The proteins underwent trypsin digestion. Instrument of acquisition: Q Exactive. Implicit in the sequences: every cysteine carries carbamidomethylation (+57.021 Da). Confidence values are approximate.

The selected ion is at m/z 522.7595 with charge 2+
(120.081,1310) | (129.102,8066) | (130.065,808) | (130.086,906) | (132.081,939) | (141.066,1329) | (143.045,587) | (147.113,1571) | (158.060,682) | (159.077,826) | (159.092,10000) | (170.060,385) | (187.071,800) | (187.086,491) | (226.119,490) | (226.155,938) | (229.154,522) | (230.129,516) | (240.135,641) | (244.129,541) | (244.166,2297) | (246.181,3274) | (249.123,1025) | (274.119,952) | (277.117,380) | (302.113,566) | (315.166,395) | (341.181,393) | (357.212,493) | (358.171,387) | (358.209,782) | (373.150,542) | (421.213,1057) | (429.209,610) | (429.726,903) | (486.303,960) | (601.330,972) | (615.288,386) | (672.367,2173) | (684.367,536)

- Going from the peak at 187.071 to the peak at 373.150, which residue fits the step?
  The two peaks differ by 186.079; this matches tryptophan (W), residue mass 186.079.

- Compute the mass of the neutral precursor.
  The m/z less the proton mass (1.00728), all multiplied by 2, is 1043.504 Da.

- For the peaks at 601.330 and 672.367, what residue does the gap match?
  The spacing comes out at 71.037. That corresponds to alanine (A), residue mass 71.037.

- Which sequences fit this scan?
  ADWADKNPK
Est. probability: 99%
Next best: none found

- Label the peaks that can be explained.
  129.10 = y1-H2O; 130.09 = y1-NH3; 147.11 = y1; 159.08 = a2; 159.09 = imm. W; 187.07 = b2; 226.16 = y2-H2O; 244.13 = internal DK; 244.17 = y2; 274.12 = internal DW-CO; 302.11 = internal DW; 315.17 = internal ADK; 341.18 = y3-NH3; 358.17 = internal DKN; 358.21 = y3; 373.15 = b3; 421.21 = y7-NH3(2+); 429.21 = internal ADKN; 429.73 = y7(2+); 486.30 = y4; 601.33 = y5; 672.37 = y6

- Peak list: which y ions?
  y1, y2, y3, y4, y5, y6 and y7.